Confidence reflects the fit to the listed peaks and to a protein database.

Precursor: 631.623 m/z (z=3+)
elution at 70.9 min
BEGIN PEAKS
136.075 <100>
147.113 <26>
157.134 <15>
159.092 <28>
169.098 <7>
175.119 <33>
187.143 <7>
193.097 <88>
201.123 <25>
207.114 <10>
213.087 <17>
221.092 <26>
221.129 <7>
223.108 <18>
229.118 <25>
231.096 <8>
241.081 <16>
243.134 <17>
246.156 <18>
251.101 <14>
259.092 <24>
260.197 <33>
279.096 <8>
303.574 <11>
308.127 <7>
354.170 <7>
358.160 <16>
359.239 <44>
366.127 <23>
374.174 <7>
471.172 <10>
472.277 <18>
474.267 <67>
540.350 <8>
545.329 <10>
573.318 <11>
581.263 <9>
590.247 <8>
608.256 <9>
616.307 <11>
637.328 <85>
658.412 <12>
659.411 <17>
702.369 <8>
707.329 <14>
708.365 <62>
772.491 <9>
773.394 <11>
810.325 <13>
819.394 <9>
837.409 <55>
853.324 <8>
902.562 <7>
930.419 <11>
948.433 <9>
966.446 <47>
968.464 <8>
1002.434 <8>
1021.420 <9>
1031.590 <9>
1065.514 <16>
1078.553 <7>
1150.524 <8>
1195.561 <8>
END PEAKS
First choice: GYSYDLEVEEAYDLAR
P(correct): 0.99
Molecular formula: C84H121N19O31
Intensity explained: 67%
Bond coverage: 11 of 15
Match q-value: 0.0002
From protein: Proteasome subunit beta type-5 (PSMB5, Q32KL2)
Position in protein: 201-216
Species: Bos taurus
Interpreted peaks: 136.075 [imm Y] | 175.119 [y1] | 193.097 [a2] | 201.123 [int DL-CO] | 221.092 [b2] | 223.108 [int YS-CO] | 229.118 [int DL] | 231.096 [int EE-CO] | 241.081 [int EE-H2O] | 243.134 [int LE] | 246.156 [y2] | 251.101 [int YS] | 259.092 [int EE] | 279.096 [int YD] | 308.127 [b3] | 358.160 [int DLE] | 359.239 [y3] | 366.127 [int SYD] | 474.267 [y4] | 637.328 [y5] | 708.365 [y6] | 810.325 [b7-H2O] | 819.394 [y7-H2O] | 837.409 [y7] | 948.433 [y8-H2O] | 966.446 [y8] | 1065.514 [y9]

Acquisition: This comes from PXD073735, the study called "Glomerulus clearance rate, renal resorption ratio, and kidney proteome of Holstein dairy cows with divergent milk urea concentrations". The sample is from Bos taurus. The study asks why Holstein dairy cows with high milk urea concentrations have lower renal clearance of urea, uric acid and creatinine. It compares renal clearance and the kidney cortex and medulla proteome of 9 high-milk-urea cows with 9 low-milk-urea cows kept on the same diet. Enzyme: trypsin. Analysis was carried out on Q Exactive HF.